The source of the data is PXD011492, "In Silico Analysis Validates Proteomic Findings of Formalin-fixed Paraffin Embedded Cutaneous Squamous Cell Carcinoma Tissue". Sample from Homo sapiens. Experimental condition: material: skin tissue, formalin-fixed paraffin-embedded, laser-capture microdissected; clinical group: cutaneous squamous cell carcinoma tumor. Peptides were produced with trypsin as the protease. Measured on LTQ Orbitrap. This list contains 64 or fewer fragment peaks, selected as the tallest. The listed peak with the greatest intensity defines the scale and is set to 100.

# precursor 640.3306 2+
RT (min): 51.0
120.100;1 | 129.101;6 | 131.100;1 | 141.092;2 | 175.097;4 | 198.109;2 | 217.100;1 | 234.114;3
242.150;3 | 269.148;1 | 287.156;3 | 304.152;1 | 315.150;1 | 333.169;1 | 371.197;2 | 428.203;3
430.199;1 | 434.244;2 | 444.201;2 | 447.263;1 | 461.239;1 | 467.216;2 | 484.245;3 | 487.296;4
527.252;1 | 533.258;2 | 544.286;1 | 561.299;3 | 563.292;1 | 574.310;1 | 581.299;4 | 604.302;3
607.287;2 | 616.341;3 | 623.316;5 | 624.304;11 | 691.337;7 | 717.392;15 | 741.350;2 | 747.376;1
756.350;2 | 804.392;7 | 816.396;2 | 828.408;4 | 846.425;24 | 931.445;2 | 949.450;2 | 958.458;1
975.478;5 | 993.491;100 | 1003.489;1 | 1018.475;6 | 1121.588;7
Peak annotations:
434.244 b3
487.296 y4
561.299 y9++
563.292 b4
616.341 y5
717.392 y6
828.408 y7-H2O
846.425 y7
975.478 y8-H2O
993.491 y8
1121.588 y9
Match: (cam)-TKFETEQALR
Confidence in the match: 0.85
Monoisotopic mass: 1278.6568 Da | Precursor mass error: -7.9 ppm | Explained intensity: 60% | Backbone bonds with an ion: 6 of 9 | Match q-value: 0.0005 | Neutral mass: 1278.647 Da | Order taken from the database: Q7-R10